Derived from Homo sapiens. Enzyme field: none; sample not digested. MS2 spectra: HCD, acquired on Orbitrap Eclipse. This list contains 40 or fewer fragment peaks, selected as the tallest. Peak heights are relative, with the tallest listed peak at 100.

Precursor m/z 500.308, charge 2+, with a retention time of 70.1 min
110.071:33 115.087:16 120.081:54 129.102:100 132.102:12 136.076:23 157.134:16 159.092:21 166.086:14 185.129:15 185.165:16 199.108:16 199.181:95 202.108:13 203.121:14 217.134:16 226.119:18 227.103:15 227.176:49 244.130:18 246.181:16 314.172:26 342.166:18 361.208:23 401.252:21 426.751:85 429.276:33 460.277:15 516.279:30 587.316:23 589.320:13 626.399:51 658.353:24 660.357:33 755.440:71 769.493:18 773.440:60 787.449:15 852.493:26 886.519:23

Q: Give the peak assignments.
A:
y2 246.181
y3 361.208
y4 460.277
y5 589.320
y6 660.357
y7 773.440
y8 886.519
b2 227.176
a2 199.181
int LAE 314.172

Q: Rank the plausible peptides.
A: ILLAEVDKV, high, 99%